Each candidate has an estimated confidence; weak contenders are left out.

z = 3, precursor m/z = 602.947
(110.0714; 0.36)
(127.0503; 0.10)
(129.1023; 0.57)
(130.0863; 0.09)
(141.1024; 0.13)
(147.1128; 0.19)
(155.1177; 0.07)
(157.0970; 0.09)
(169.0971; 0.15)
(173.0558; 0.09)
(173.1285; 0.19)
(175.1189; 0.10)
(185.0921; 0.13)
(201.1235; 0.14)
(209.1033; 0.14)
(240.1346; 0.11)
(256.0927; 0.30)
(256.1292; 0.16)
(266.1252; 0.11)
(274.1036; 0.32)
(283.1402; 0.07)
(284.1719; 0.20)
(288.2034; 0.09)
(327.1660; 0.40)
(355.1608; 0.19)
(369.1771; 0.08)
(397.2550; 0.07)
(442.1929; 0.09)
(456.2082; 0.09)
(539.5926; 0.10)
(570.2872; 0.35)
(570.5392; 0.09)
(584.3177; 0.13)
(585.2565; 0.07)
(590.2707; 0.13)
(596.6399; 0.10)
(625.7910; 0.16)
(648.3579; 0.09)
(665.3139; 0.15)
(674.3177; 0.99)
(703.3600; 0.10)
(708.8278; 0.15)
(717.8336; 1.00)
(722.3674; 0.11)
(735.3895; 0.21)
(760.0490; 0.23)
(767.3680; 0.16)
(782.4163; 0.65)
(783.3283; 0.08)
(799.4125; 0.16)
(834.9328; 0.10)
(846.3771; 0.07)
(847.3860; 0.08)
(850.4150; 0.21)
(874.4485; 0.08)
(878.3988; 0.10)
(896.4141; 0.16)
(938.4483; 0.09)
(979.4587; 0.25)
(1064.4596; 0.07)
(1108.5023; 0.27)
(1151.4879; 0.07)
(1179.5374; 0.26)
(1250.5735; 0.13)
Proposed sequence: GDTVSPAAEEDSGGHIHK, almost certain, 99%
Chemical formula: C74H115N23O30
Theoretical neutral mass: 1805.8180 Da
Bonds covered: 14 of 17
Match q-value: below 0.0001
Precursor neutral mass: 1805.819 Da
Residues whose order the peaks leave open: G1-D2, G13-H15
What each peak is: immonium H at 110.0714; y(1)-H2O at 129.1023; y(1)-NH3 at 130.0863; int(PA-CO) at 141.1024; y(1) at 147.1128; int(SP-CO) at 157.0970; int(PA) at 169.0971; b(2) at 173.0558; int(TV-CO) at 173.1285; int(SP) at 185.0921; int(TV) at 201.1235; int(PAA) at 240.1346; b(3)-H2O at 256.0927; int(SPA) at 256.1292; b(3) at 274.1036; y(2) at 284.1719; int(SPAA) at 327.1660; b(4)-H2O at 355.1608; int(PAAE) at 369.1771; y(3) at 397.2550; b(5)-H2O at 442.1929; y(11) 2+ at 590.2707; y(12) 2+ at 625.7910; y(6) at 648.3579; y(13)-H2O 2+ at 665.3139; y(13) 2+ at 674.3177; y(14)-H2O 2+ at 708.8278; y(14) 2+ at 717.8336; y(7) at 735.3895; y(15) 2+ at 767.3680; y(8) at 850.4150; y(9) at 979.4587; y(10) at 1108.5023; y(11) at 1179.5374; y(12) at 1250.5735
Likely also present: HASSSPESLKPTPAPGSR/3 at m/z 602.64, with y(1) at 175.1189; b(2) at 209.1033; y(6) at 584.3177; y(8) at 782.4163; b(8) at 783.3283; b(9) at 896.4141

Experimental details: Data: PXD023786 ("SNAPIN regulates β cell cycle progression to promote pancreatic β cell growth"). The analysed material came from Mus musculus. Sample conditions: strain: Min6; material: pancreatic beta cell line cells; treatment: anti-Flag pull-down; extract: Flag immunoprecipitation eluate. The digesting enzyme was trypsin. Spectra were recorded on Orbitrap Fusion Lumos using HCD fragmentation.